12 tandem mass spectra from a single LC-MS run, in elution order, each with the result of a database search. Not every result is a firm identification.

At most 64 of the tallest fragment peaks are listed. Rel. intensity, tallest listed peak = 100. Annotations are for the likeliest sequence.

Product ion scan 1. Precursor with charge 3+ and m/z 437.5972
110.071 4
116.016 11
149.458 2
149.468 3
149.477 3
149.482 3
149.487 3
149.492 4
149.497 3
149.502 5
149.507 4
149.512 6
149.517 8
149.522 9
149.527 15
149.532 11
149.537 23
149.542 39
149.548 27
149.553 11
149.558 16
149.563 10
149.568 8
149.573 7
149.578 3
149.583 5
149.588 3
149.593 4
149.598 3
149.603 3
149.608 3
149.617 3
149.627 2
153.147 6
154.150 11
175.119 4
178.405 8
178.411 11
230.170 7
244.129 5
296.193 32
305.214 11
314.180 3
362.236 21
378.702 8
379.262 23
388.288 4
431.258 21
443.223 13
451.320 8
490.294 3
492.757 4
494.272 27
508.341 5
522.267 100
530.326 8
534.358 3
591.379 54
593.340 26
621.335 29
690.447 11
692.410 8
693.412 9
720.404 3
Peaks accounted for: y1 at 451.320, y2 at 534.358, y3 at 591.379, y3(2+) at 296.193, y4 at 690.447, b1 at 362.236, b2 at 522.267, b3 at 621.335, b4 at 720.404, a2 at 494.272, a3 at 593.340, a4 at 692.410, whole tag at 305.214
Call: [TMTpro]-GC[Carbamidomethyl]VVGT[Dehydrated]K[TMTpro]
Reliability: 90%
Chemical formula: C45[13C]14H101N11[15N]4O15S
Error: +1.9 ppm
Share of listed intensity explained: 44%
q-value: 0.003
Source protein: Large ribosomal subunit protein uL3 (RPL3, P39023)

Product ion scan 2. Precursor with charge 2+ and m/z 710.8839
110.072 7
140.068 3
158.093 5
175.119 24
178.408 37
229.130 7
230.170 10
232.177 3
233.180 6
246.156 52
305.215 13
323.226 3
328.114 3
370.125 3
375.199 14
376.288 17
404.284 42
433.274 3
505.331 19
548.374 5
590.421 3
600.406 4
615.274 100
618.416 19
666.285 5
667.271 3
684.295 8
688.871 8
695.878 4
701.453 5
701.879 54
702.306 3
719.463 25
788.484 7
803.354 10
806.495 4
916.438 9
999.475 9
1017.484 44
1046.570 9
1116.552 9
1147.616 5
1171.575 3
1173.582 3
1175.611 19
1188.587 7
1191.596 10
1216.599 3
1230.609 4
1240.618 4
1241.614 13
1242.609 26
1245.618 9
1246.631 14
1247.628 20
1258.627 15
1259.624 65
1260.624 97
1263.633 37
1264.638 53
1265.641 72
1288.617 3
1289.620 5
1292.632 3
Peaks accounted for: y1 at 175.119, y2 at 246.156, y3 at 375.199, y5 at 615.274, y6 at 702.306, y7 at 803.354, y8 at 916.438, y9 at 1017.484, b1 at 404.284, b2 at 505.331, b3 at 618.416, b4 at 719.463, b5 at 806.495, b7 at 1046.570, b8 at 1175.611, y1-NH3 at 158.093, y2-NH3 at 229.130, y6-H2O at 684.295, y9-H2O at 999.475, b3-H2O at 600.406, b4-H2O at 701.453, b5-H2O at 788.484, a1 at 376.288, a3 at 590.421, a8 at 1147.616, precursor-H2O(2+) at 701.879, int. SE[Dehydrated]E at 328.114, int. E[Dehydrated]EE at 370.125, whole tag at 305.215
Call: [TMTpro]-VTLTSE[Dehydrated]EEAR
Reliability: 45%
Lower-ranked matches: [TMTpro]-VTLTSEE[Dehydrated]EAR - 45%; something unlisted - 10%
These differ only in where the modification sits.
Source protein: L-lactate dehydrogenase A chain (LDHA, P00338)

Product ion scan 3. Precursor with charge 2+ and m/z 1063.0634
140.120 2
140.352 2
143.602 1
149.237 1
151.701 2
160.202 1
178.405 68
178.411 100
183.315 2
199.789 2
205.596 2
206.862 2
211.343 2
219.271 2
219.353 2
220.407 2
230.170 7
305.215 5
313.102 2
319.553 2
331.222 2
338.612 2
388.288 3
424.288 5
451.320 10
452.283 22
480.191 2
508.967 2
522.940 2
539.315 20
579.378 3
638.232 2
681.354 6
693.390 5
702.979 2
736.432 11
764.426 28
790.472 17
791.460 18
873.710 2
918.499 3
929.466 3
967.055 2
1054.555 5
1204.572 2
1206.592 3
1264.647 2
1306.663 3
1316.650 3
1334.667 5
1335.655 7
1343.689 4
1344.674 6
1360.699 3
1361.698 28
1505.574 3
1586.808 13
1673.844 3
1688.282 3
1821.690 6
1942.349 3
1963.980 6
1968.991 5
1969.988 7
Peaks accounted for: y1 at 451.320, y2 at 579.378, y4 at 791.460, y10 at 1264.647, y11 at 1361.698, y11(2+) at 681.354, y14 at 1586.808, y15 at 1673.844, b1 at 452.283, b2 at 539.315, b4 at 693.390, b5 at 764.426, b7 at 918.499, b12 at 1334.667, y11-H2O at 1343.689, y11-NH3 at 1344.674, b12-H2O at 1316.650, a1 at 424.288, a5 at 736.432, precursor-NH3(2+) at 1054.555, whole tag at 305.215
Call: [TMTpro]-FSPGAPGGSGSQPN[Deamidated]QK[TMTpro]
Reliability: 80%
Lower-ranked matches: [TMTpro]-FSPGAPGGSGSQ[Deamidated]PNQK[TMTpro] - 10%
These differ only in where the modification sits.
Source protein: Zyxin (ZYX, Q15942)

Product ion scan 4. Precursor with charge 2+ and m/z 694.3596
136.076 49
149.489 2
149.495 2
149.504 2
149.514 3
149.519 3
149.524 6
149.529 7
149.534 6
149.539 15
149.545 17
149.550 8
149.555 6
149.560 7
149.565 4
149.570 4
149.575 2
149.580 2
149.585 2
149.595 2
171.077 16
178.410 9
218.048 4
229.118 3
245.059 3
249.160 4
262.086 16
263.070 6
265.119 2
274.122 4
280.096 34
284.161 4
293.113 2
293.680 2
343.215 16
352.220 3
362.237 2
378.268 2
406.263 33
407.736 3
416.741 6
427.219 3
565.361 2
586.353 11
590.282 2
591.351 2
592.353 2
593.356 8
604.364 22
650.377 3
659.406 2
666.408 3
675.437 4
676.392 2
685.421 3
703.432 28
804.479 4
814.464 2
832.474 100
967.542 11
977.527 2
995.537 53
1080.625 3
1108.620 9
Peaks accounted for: y2 at 280.096, b1 at 406.263, b3 at 604.364, b4 at 703.432, b5 at 832.474, b6 at 995.537, b7 at 1108.620, y2-H2O at 262.086, b3-H2O at 586.353, b4-H2O at 685.421, b5-H2O at 814.464, b6-H2O at 977.527, a1 at 378.268, a4 at 675.437, a5 at 804.479, a6 at 967.542, a7 at 1080.625, int. VE at 229.118, int. EY-CO at 265.119, int. IC[Carbamidomethyl] at 274.122, int. EY at 293.113, int. PTVE at 427.219, int. PTVEY at 590.282, Imm-Y at 136.076
Call: [TMTpro]-TPTVEYIC[Carbamidomethyl]T
Reliability: 99%
Chemical formula: C55[13C]7H99N11[15N]2O20S
Error: +1.5 ppm
Share of listed intensity explained: 67%
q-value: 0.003
Source protein: Calcium-binding protein 39 (CAB39, Q9Y376)

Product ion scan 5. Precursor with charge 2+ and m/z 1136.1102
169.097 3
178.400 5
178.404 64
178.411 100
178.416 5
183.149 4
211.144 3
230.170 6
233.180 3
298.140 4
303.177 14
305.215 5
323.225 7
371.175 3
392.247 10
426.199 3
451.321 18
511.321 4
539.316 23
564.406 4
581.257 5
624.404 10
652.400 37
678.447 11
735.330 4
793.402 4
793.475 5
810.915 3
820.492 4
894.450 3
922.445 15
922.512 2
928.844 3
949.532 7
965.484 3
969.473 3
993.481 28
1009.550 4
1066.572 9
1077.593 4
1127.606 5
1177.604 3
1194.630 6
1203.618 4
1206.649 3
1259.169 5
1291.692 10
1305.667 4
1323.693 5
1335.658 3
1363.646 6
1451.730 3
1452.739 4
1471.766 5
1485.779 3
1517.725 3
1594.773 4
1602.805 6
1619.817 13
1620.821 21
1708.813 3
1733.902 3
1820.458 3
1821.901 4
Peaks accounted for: y1 at 451.321, y2 at 564.406, y3 at 678.447, y4 at 793.475, y5 at 922.512, y6 at 1009.550, y7 at 1066.572, y8 at 1194.630, y10 at 1451.730, y12 at 1619.817, b1 at 392.247, b2 at 539.316, b3 at 652.400, b5 at 820.492, b6 at 949.532, b7 at 1077.593, y8-NH3 at 1177.604, y9-NH3 at 1305.667, y12-NH3 at 1602.805, a2 at 511.321, a3 at 624.404, precursor-NH3(2+) at 1127.606, int. PAE at 298.140, int. PAEQ at 426.199, whole tag at 305.215, y10 iso1 at 1452.739, y12 iso1 at 1620.821
Call: [TMTpro]-SFLPAEQQGSEDNLK[TMTpro]
Reliability: 99%
Chemical formula: C87[13C]14H161N21[15N]4O33
Error: +0.8 ppm
Share of listed intensity explained: 39%
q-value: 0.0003
Source protein: Biorientation of chromosomes in cell division protein 1-like 1 (BOD1L1, Q8NFC6)

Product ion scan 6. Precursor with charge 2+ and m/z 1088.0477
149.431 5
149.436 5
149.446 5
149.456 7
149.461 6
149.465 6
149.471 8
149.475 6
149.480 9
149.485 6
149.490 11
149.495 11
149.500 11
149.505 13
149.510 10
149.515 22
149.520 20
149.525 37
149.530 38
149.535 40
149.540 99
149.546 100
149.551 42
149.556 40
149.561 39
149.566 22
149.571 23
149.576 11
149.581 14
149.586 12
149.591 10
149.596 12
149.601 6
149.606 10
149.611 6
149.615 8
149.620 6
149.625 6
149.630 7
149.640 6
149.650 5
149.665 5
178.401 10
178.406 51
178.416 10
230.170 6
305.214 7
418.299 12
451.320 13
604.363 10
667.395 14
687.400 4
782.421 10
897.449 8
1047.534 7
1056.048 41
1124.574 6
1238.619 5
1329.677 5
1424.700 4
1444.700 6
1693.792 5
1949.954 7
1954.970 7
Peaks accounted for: y1 at 451.320, y3 at 667.395, y4 at 782.421, y5 at 897.449, y7 at 1124.574, y8 at 1238.619, y9 at 1424.700, b1 at 418.299, b3 at 604.363, y12-CH4SO at 1693.792, b4-CH4SO at 687.400, b9-CH4SO at 1329.677, b10-CH4SO at 1444.700, precursor-CH4SO(2+) at 1056.048, whole tag at 305.214
Call: [TMTpro]-LGEM[Oxidation]WNNLN[Deamidated]DSEK[TMTpro]
Reliability: 85%
Lower-ranked matches: something unlisted - 15%
Chemical formula: C81[13C]14H149N19[15N]4O32S
Error: -0.1 ppm
Share of listed intensity explained: 15%
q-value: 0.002
Source protein: High mobility group protein B3 (HMGB3, O15347)

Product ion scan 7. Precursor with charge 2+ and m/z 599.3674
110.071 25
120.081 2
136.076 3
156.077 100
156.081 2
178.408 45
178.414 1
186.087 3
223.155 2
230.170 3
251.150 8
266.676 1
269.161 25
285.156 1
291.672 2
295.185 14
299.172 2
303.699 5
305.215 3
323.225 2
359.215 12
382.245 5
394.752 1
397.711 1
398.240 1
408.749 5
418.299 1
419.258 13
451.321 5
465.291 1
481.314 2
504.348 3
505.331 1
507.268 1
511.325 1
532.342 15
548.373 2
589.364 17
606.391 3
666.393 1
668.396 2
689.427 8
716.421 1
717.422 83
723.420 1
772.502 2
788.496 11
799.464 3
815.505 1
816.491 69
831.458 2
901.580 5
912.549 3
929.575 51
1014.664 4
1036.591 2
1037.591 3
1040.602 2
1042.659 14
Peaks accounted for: y1 at 156.077, y2 at 269.161, y3 at 382.245, y4 at 481.314, y6 at 666.393, b1 at 419.258, b2 at 532.342, b3 at 589.364, b4 at 717.422, b5 at 816.491, b6 at 929.575, b7 at 1042.659, y2-H2O at 251.150, b5-NH3 at 799.464, b6-NH3 at 912.549, a2 at 504.348, a4 at 689.427, a5 at 788.496, a6 at 901.580, a7 at 1014.664, int. GQ at 186.087, int. GQV at 285.156, int. LGQ at 299.172, int. LGQV at 398.240, Imm-H at 110.071, whole tag at 305.215
Call: [TMTpro]-NLGQVLLH
Reliability: 99%
Chemical formula: C48[13C]7H93N13[15N]2O14
Error: +0.0 ppm
Share of listed intensity explained: 78%
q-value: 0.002
Source protein: Protein SAAL1 (SAAL1, Q96ER3)

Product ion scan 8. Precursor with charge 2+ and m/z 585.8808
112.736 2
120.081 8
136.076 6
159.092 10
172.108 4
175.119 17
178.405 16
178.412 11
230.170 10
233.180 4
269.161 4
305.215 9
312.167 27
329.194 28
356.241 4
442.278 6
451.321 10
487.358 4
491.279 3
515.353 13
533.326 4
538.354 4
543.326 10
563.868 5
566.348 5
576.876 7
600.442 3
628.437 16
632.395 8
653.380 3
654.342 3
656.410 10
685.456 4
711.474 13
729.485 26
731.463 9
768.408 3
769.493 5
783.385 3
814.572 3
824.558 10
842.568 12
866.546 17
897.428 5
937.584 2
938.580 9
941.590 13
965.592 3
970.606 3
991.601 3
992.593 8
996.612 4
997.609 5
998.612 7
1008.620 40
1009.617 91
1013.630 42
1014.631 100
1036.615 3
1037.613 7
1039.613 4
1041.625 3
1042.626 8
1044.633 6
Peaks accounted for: y1 at 175.119, y3 at 329.194, y4 at 442.278, y5 at 543.326, y6 at 656.410, y7 at 769.493, b2 at 515.353, b3 at 628.437, b4 at 729.485, b5 at 842.568, y3-NH3 at 312.167, b4-H2O at 711.474, b5-H2O at 824.558, a2 at 487.358, a3 at 600.442, a5 at 814.572, precursor-H2O(2+) at 576.876, whole tag at 305.215
Call: [TMTpro]-PLLTIPGR
Reliability: 98%
Chemical formula: C48[13C]7H96N12[15N]2O13
Error: +1.2 ppm
Share of listed intensity explained: 29%
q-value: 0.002

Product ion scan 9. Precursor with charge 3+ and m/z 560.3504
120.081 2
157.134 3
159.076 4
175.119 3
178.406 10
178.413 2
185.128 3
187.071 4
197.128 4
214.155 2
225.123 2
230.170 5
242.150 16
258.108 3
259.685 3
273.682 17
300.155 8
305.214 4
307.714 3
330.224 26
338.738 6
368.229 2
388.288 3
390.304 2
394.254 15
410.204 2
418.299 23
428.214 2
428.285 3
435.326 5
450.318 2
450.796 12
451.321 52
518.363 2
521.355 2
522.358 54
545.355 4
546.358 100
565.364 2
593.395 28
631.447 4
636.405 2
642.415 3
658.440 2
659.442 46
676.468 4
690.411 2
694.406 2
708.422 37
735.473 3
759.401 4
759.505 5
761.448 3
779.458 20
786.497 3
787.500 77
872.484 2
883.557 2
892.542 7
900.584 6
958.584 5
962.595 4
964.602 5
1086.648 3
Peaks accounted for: y1 at 451.321, y2 at 522.358, y3 at 593.395, y4 at 708.422, y5 at 779.458, y6 at 892.542, b1 at 418.299, b2 at 546.358, b3 at 659.442, b4 at 787.500, b5 at 900.584, b7 at 1086.648, y4-H2O at 690.411, y5-H2O at 761.448, b3-NH3 at 642.415, b5-NH3 at 883.557, a1 at 390.304, a2 at 518.363, a3 at 631.447, a4 at 759.505, int. LA-CO at 157.134, int. AD-CO at 159.076, int. LA at 185.128, int. AD at 187.071, int. QL-CO at 214.155, int. QL at 242.150, int. ADA at 258.108, int. LAD at 300.155, int. QLAD at 428.214, whole tag at 305.214
Call: [TMTpro]-LQLQLADAAK[TMTpro]
Reliability: 99%
Chemical formula: C63[13C]14H133N15[15N]4O21
Error: +1.1 ppm
Share of listed intensity explained: 76%
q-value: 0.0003
Source protein: Thymidylate kinase (DTYMK, P23919)

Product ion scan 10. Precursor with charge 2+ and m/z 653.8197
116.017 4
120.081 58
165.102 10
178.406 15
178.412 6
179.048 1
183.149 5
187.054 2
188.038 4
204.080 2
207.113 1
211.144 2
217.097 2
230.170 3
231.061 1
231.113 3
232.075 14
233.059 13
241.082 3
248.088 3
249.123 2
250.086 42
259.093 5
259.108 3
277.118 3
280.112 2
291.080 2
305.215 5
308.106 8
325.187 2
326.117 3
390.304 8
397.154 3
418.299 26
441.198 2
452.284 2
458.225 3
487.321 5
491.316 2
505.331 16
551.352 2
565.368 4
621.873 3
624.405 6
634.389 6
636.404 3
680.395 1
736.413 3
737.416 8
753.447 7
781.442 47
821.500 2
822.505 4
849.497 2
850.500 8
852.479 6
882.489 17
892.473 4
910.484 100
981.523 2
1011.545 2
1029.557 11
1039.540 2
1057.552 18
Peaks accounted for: y2 at 326.117, b1 at 418.299, b2 at 565.368, b3 at 636.404, b5 at 852.479, b6 at 981.523, y2-H2O at 308.106, a1 at 390.304, Imm-F at 120.081, whole tag at 305.215
Call: [TMTpro]-LFATDEC[Carbamidomethyl]F
Reliability: 50%
Lower-ranked matches: something unlisted - 50%

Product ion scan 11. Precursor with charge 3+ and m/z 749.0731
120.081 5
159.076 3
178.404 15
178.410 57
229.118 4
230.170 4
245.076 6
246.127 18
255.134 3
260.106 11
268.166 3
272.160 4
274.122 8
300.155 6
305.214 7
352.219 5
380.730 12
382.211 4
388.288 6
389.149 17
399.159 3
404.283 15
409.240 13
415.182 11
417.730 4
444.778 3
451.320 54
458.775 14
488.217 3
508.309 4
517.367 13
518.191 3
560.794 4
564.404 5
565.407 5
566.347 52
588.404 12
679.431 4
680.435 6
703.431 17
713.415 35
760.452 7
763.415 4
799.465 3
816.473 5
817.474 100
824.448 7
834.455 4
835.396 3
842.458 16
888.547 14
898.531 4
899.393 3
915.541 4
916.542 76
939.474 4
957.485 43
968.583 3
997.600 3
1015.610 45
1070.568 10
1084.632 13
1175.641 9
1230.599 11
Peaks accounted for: y1 at 451.320, y2 at 566.347, y3 at 713.415, y4 at 842.458, y5 at 957.485, y6 at 1070.568, y7 at 1230.599, b1 at 404.283, b2 at 517.367, b3 at 588.404, b4 at 703.431, b5 at 760.452, b6 at 817.474, b7 at 916.542, b8 at 1015.610, b9 at 1175.641, y4-H2O at 824.448, y5-H2O at 939.474, b6-H2O at 799.465, b7-H2O at 898.531, b8-H2O at 997.600, a7 at 888.547, int. ID at 229.118, int. DE at 245.076, int. C[Carbamidomethyl]I-CO at 246.127, int. VC[Carbamidomethyl] at 260.106, int. C[Carbamidomethyl]I at 274.122, int. LAD at 300.155, int. C[Carbamidomethyl]ID at 389.149, int. VC[Carbamidomethyl]ID at 488.217, int. C[Carbamidomethyl]IDE at 518.191, Imm-F at 120.081, whole tag at 305.214
Call: [TMTpro]-VLADGGVVC[Carbamidomethyl]IDEFDK[TMTpro]
Reliability: 99%
Chemical formula: C87[13C]14H163N19[15N]4O31S
Error: +0.8 ppm
Share of listed intensity explained: 74%
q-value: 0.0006
Source protein: DNA replication licensing factor MCM5 (MCM5, P33992)

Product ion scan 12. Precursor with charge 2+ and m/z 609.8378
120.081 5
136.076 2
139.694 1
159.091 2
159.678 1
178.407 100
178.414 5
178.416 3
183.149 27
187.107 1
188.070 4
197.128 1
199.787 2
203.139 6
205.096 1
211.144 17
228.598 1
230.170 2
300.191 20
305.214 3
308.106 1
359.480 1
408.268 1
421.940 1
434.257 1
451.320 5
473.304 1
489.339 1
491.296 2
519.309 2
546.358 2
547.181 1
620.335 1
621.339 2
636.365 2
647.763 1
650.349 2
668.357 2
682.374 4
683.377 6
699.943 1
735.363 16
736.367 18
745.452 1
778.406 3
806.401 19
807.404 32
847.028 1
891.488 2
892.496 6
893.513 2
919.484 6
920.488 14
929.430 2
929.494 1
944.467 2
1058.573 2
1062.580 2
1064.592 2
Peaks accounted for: y2 at 203.139, y3 at 300.191, b1 at 491.296, b2 at 620.335, b3 at 735.363, b4 at 806.401, b5 at 919.484, a4 at 778.406, a5 at 891.488, Imm-W at 159.091, whole tag at 305.214
Call: [TMTpro]-WEDAIPLA
Reliability: 99%
Chemical formula: C51[13C]7H88N10[15N]2O16
Error: -0.5 ppm
Share of listed intensity explained: 21%
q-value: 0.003
Source protein: Leukotriene A-4 hydrolase (LTA4H, P09960)

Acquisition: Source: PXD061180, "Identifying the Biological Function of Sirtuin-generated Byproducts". This one is from Homo sapiens. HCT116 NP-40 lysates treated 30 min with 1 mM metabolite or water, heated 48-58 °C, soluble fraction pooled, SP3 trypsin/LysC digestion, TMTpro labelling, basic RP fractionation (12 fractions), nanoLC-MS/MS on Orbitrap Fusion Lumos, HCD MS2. Conditions of this sample: strain: HCT116; material: cell lysate; extract: soluble fraction after 48-58 °C heat gradient; multiplexed treatments: water control, O-acetyl-ADP-ribose, ADP-ribose, nicotinamide, NAD, AMP (1 mM each). Enzyme used for proteolysis: trypsin. The measurements used Orbitrap Fusion Lumos as the mass spectrometer and HCD for fragmentation.